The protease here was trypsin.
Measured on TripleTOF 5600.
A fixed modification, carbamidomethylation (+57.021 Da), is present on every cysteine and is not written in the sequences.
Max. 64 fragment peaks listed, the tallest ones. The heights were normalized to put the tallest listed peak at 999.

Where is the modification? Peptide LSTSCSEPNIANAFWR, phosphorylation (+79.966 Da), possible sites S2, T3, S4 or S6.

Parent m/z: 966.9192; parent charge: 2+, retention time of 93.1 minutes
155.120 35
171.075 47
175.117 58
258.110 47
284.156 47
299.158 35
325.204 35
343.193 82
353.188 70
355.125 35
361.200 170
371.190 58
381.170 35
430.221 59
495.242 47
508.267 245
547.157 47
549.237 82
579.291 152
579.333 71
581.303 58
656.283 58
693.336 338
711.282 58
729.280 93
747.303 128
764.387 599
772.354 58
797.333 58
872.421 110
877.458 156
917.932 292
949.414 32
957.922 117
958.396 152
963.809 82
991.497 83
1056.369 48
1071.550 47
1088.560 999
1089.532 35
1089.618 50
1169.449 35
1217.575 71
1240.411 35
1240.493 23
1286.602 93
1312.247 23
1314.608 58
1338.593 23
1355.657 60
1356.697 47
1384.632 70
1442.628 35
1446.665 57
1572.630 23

Position of the modification: S6. Written out: LSTSCS(ph)EPNIANAFWR. Judged by b5 at 549.237 and y11 at 1384.632, the fit is to S6 and not to S4. With the modification on S6 there is a fit to b5 at 549.237 and y11 at 1384.632; with it on T3 there is not. A fit to b5 at 549.237 and y11 at 1384.632 is obtained with S6 and not with S2.

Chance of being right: 90%
Fragment ions: y9 (1088.560), y6 (764.387), y5 (693.336), prec-H3PO4 2+ (917.932), y3 (508.267), y2 (361.200), y7 (877.458), prec-NH3 2+ (958.396), b7-H3PO4 (747.303), prec-H2O 2+ (957.922), y11-H3PO4 (1286.602), y8 (991.497), b5 (549.237), y11 (1384.632), y1 (175.117), b4-H2O (371.190), PNIANA internal (581.303), y12-H3PO4 (1446.665), b9 (1056.369), b3-H2O (284.156), y9-NH3 (1071.550), b10 (1169.449), b11 (1240.493), b14 (1572.630)